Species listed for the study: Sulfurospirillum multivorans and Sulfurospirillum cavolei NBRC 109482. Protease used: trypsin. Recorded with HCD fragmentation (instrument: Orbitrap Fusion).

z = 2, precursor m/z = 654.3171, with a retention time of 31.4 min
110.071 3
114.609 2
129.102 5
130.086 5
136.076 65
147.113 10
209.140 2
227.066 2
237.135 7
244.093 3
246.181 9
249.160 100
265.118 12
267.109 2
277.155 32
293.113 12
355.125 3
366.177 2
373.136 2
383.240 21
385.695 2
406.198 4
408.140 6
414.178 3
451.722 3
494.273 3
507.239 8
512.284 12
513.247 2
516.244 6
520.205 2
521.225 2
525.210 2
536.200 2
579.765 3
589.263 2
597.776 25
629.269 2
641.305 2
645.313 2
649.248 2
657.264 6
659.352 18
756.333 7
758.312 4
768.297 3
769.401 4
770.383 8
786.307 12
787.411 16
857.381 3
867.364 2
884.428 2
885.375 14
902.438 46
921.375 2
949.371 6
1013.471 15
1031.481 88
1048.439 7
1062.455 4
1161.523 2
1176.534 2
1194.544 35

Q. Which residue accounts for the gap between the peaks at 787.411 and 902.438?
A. The spacing comes out at 115.027. That corresponds to aspartate (D), residue mass 115.027.

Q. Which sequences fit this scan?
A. IYEDQFEHVK (confidence 0.99)

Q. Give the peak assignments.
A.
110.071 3 H immonium
114.609 2 unassigned
129.102 5 y1-H2O
130.086 5 y1-NH3
136.076 65 Y immonium
147.113 10 y1
209.140 2 int(HV-CO)
227.066 2 unassigned
237.135 7 int(HV)
244.093 3 int(DQ)
246.181 9 y2
249.160 100 a2
265.118 12 int(YE-CO)
267.109 2 int(EH)
277.155 32 b2
293.113 12 int(YE)
355.125 3 int(EDQ-H2O)
366.177 2 int(EHV)
373.136 2 int(EDQ)
383.240 21 y3
385.695 2 y6-NH3^2+
406.198 4 b3
408.140 6 int(YED)
414.178 3 int(FEH)
451.722 3 y7^2+
494.273 3 y4-H2O
507.239 8 y8-H2O^2+
512.284 12 y4
513.247 2 int(FEHV)
516.244 6 y8^2+
520.205 2 int(EDQF)
521.225 2 b4
525.210 2 unassigned
536.200 2 int(YEDQ)
579.765 3 unassigned
589.263 2 y9-NH3^2+
597.776 25 y9^2+
629.269 2 unassigned
641.305 2 unassigned
645.313 2 precursor-H2O^2+
649.248 2 unassigned
657.264 6 unassigned
659.352 18 y5
756.333 7 unassigned
758.312 4 unassigned
768.297 3 unassigned
769.401 4 y6-H2O
770.383 8 y6-NH3
786.307 12 unassigned
787.411 16 y6
857.381 3 unassigned
867.364 2 unassigned
884.428 2 y7-H2O
885.375 14 unassigned
902.438 46 y7
921.375 2 unassigned
949.371 6 unassigned
1013.471 15 y8-H2O
1031.481 88 y8
1048.439 7 unassigned
1062.455 4 b8
1161.523 2 b9
1176.534 2 y9-H2O
1194.544 35 y9

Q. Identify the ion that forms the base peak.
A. The m/z 249.160 peak is a2, meaning the first 2 residues (IY), charge 1+, minus CO.